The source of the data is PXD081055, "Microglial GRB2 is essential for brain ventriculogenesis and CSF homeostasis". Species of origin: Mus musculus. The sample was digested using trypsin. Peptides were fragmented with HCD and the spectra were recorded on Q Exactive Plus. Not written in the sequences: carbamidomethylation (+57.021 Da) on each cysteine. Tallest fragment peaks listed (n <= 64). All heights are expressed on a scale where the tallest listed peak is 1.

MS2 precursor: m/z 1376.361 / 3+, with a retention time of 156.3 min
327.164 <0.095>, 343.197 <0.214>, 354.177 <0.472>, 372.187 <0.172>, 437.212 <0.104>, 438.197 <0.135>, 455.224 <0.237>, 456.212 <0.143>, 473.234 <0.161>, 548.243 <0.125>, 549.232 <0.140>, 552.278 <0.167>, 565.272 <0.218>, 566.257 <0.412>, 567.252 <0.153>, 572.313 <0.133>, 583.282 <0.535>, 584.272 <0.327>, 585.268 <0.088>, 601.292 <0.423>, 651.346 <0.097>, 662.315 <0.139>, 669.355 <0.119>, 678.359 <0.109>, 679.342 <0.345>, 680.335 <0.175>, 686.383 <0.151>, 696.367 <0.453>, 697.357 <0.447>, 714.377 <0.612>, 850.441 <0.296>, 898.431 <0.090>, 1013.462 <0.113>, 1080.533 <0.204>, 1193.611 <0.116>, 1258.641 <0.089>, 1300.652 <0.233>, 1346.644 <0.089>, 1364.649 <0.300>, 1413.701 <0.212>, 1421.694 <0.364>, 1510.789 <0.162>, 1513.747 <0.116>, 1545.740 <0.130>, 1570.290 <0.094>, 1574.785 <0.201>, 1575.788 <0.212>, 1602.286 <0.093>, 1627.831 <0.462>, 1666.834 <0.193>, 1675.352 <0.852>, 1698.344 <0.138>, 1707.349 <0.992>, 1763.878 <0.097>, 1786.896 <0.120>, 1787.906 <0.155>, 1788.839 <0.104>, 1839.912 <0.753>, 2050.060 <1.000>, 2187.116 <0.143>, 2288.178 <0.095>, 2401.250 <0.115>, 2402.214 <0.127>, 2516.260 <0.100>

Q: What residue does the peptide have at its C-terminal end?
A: Arginine, symbol R.

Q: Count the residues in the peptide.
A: It contains 37 residues.

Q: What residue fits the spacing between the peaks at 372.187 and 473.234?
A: Spacing 101.047 -> threonine (T), residue mass 101.048.

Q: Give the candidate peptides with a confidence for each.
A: {"NGSITQIPILTM(+15.99)PNDDITHPIPDLTGYITEGQIYVDR": "confident"}

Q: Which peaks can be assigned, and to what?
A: y4 552.278, y7 850.441, y9 1080.533, y10 1193.611, y12 1413.701, y14 1627.831, y18 2050.060, y19 2187.116, y21 2401.250, y22 2516.260, y22++ 1258.641, y25++ 1421.694, y27++ 1545.740, y28++ 1602.286, y30++ 1707.349, y31++ 1763.878, b4 372.187, b5 473.234, b6 601.292, b7 714.377, b17 1839.912, b21 2288.178, b29++ 1574.785, y24-NH3++ 1364.649, y27-CH4SO++ 1513.747, y28-CH4SO++ 1570.290, y30-CH4SO++ 1675.352, y30-H2O++ 1698.344, b4-H2O 354.177, b5-H2O 455.224, b5-NH3 456.212, b6-H2O 583.282, b6-NH3 584.272, b7-H2O 696.367, b7-NH3 697.357, a7 686.383, ITQ internal 343.197, PILTM(+15.99) internal 572.313

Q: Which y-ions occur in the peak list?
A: y4, y7, y9, y10, y12, y14, y18, y19, y21, y22, y25, y27, y28, y30 and y31.

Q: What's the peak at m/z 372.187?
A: Ion b4 is the peak at m/z 372.187: the first 4 residues (NGSI), charge 1+.